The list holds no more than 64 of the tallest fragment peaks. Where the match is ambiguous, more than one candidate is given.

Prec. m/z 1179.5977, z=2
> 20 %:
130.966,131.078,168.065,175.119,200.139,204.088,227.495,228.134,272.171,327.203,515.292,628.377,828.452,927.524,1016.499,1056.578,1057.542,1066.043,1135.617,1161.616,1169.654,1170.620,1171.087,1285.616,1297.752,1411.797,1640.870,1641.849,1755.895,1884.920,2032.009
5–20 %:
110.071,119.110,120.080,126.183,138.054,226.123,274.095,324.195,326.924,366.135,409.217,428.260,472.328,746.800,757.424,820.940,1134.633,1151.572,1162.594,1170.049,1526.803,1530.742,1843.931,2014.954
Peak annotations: 120.08 (Imm-F); 175.12 (y1); 200.14 (a2); 228.13 (b2); 272.17 (y2); 327.20 (b3); 428.26 (y4); 515.29 (y5); 628.38 (y6); 757.42 (y7); 820.94 (y15++); 828.45 (y8); 927.52 (y9); 1016.50 (y18++); 1056.58 (y10); 1057.54 (y19-NH3++); 1066.04 (y19++); 1169.65 (y11); 1171.09 (precursor-NH3++); 1285.62 (b11-NH3); 1297.75 (y12); 1411.80 (y13); 1526.80 (y14); 1530.74 (b13); 1640.87 (y15); 1755.90 (y16); 1843.93 (b16); 1884.92 (y17); 2014.95 (y18-NH3); 2032.01 (y18)
Potential peptides:
  NLVFEDNDNKLEVAELSGVPR - 99%
Modifications: none | Formula: C102H164N28O36 | Theoretical neutral mass: 2357.1863 Da | Error: -2.3 ppm | Intensity explained: 69% | Bonds covered: 18 of 20 | Precursor neutral mass: 2357.181 Da

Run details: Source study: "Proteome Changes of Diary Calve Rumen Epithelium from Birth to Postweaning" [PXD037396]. The sample under study is from Bos taurus. The sample: strain: Holstein; material: rumen epithelium. Enzyme: trypsin. The instrument in this experiment was Q Exactive HF; ions were fragmented by HCD.